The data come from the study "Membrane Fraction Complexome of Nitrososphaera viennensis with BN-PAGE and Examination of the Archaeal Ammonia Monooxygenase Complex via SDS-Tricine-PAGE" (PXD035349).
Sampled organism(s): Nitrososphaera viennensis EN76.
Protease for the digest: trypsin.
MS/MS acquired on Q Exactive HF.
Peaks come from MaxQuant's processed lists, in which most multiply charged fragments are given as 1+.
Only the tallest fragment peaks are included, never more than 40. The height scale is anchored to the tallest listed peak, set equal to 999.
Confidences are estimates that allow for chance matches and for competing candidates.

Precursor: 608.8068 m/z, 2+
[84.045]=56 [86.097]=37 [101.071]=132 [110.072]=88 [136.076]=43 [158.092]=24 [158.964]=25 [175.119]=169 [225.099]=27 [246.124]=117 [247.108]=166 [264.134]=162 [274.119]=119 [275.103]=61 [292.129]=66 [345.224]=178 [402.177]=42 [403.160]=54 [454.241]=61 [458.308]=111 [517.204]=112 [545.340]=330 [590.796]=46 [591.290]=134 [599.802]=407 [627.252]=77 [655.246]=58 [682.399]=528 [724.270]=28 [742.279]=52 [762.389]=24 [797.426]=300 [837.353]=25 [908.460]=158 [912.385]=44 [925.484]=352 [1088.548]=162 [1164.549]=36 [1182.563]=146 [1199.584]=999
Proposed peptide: QYQDHSIGIR
ID confidence: 99%
Other contenders: n/a
PTMs: none | Formula: C52H81N17O17 | Theoretical neutral mass: 1215.5996 Da | Explained intensity: 68% | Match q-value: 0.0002 | From protein: succinate dehydrogenase (sdhB, A0A060HCL0) | Taxon: Nitrososphaera viennensis | Measured neutral mass: 1215.599 Da | Order not shown by the fragments: G8-I9
Identified fragments: 84.045: Imm-Q-NH3, 86.097: Imm-L/I, 101.071: a1, 110.072: Imm-H, 136.076: Imm-Y, 158.092: y1-NH3, 175.119: y1, 225.099: internal HS, 264.134: a2, 274.119: b2-H2O, 275.103: b2-NH3, 292.129: b2, 345.224: y3, 402.177: b3-H2O, 403.160: b3-NH3, 454.241: y8-H2O^2+, 458.308: y4, 517.204: b4-H2O, 545.340: y5, 599.802: precursor-H2O^2+, 655.246: b5-NH3, 682.399: y6, 742.279: b6-NH3, 797.426: y7, 908.460: y8-NH3, 912.385: b8-NH3, 925.484: y8, 1088.548: y9